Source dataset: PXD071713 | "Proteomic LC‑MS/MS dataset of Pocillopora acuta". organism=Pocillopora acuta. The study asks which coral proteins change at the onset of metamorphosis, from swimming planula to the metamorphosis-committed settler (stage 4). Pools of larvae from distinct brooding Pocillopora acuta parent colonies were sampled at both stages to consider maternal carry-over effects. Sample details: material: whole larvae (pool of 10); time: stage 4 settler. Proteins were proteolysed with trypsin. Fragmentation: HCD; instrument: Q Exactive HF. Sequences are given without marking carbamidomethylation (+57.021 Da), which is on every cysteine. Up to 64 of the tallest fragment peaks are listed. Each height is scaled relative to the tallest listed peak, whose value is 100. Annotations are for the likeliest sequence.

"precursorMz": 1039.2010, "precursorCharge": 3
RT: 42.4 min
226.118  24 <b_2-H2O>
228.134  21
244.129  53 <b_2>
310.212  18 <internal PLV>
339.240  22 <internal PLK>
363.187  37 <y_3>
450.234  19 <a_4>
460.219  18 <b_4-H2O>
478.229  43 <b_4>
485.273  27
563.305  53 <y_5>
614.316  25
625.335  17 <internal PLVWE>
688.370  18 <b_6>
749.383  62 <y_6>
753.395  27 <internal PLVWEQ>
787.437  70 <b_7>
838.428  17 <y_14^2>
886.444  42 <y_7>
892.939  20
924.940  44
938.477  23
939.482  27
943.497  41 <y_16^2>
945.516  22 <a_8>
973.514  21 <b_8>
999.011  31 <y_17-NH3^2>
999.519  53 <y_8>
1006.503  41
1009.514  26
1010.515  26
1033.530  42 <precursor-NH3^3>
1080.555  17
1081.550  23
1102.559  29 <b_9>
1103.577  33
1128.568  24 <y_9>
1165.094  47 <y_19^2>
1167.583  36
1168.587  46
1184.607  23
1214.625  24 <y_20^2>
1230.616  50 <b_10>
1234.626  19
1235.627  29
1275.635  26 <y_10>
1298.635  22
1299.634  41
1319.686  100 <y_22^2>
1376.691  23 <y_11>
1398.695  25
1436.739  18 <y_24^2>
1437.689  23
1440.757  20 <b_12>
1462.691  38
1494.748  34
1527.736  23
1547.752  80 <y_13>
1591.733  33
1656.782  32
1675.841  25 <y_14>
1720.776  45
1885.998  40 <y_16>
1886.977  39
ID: KDSFPLVWEQPLKGNTFELHWSITDK
Reliability: confident, 99%
Modified residues: none | Formula: C146H215N35O41 | Share of listed intensity explained: 59% | Backbone bonds with an ion: 17 of 25 | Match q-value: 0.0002 | Neutral mass: 3114.581 Da